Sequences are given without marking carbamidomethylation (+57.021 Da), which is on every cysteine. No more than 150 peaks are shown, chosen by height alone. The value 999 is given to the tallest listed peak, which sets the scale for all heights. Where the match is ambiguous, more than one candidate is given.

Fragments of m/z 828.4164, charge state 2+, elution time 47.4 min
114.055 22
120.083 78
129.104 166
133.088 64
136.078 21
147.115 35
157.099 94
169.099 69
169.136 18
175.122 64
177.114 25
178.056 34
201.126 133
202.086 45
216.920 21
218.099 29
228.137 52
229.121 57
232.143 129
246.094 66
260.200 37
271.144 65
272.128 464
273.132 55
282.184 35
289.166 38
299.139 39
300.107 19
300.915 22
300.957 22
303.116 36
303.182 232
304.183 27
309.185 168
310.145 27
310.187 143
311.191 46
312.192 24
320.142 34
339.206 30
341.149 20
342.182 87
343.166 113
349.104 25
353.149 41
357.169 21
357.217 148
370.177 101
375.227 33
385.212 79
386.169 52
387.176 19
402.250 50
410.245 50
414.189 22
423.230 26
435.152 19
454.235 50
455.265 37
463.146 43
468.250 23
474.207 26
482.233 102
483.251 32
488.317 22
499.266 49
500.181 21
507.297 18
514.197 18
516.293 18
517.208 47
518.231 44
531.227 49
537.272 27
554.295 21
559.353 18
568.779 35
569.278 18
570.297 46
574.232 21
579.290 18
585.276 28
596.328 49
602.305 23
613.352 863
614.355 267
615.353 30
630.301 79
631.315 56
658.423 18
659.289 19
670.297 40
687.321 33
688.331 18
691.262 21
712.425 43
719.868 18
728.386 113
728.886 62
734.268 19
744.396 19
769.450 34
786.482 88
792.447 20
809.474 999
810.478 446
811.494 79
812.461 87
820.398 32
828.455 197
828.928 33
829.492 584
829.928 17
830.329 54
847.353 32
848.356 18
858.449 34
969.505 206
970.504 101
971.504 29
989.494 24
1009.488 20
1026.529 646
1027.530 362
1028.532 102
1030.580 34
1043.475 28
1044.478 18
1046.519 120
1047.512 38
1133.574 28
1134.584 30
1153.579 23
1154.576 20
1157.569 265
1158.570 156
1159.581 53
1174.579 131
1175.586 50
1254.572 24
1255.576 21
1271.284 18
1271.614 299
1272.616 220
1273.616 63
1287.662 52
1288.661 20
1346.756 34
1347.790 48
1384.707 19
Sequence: GVDINMGCPVPNVAGR
Probability correct: 99%
PTMs: only the fixed ones; Chemical formula: C68H114N22O22S2; Neutral mass: 1654.818 Da; Order not fixed by the main ion series: G1-V2
Ions assigned: y8 809.474, y6 613.352, y10 1026.529, b3 272.128, y8 iso1 810.478, y10 iso1 1027.530, y12 1271.614, y6 iso1 614.355, y11 1157.569, y3 303.182, y12 iso1 1272.616, y9 969.505, a2 129.104, y11 iso1 1158.570, a4 357.217, internal DI-CO 201.126, y2 232.143, internal DIN 343.166, b5-NH3 482.233, y10 iso2 1028.532, y9 iso1 970.504, b2 157.099, internal NVAG 342.182, b4 385.212, b6 630.301, internal NM 246.094, y1 175.122, y12 iso2 1273.616, internal DI 229.121, b3 iso1 273.132, b8-NH3 830.329, y11 iso2 1159.581, internal IN 228.137, y4 402.250, internal VPNV 410.245, y5-NH3 499.266, y6-NH3 596.328, internal NMGC 463.146, y7 712.425, b7-NH3 670.297, internal NMG 303.116, b7 687.321, b8 847.353, y6 iso2 615.353, internal NM-CO 218.099, y9 iso2 971.504, b10 1043.475, y3 iso1 304.183, internal DINM 474.207, internal MGC 349.104, b12 1254.572, a6 602.305, internal GCPV 414.189, b12 iso1 1255.576, y8-NH3 792.447, y13 1384.707, y11^2 579.290, internal PVPNV 507.297, y5 516.293, b8 iso1 848.356, b10 iso1 1044.478

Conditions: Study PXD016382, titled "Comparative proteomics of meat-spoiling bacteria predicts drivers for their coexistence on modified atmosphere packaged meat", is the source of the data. Conditions of this sample: material: bacterial cells; medium: meat simulation medium; time: exponential growth phase. Digestion was done with trypsin. Acquired on Q Exactive HF-X with HCD.